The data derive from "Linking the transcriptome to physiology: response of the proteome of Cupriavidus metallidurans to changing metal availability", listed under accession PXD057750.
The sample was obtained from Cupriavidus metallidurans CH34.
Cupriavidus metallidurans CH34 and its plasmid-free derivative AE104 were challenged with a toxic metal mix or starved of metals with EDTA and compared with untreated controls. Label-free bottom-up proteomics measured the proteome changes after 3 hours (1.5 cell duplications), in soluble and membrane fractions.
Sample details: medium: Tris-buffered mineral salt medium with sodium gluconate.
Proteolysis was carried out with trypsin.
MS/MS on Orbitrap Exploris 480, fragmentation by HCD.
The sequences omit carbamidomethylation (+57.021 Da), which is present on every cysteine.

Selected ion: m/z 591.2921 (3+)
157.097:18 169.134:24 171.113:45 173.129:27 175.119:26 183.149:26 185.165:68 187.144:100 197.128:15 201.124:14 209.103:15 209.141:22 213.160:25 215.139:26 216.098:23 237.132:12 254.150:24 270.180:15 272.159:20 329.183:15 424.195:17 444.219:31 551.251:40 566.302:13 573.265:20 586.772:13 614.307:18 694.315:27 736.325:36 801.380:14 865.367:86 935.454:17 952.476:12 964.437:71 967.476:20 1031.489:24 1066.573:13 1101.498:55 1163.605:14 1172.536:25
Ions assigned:
171.11: b2
175.12: y1
187.14: int(IT-CO)
197.13: int(IT-H2O)
209.10: int(AH)
209.14: int(HV-CO)
215.14: int(IT)
216.10: int(NT)
237.13: int(HV)
254.15: b3-H2O
272.16: b3
329.18: int(TIN)
424.20: int(NTAH)
444.22: y4
551.25: y9++
573.27: y5
586.77: y10++
694.32: y12++
736.33: y6
801.38: y14++
865.37: y7
964.44: y8
1101.50: y9
1172.54: y10
Assignment: GITINTAHVEYETAN[-17.0265]R
Estimated confidence: moderate
Measured neutral mass: 1770.854 Da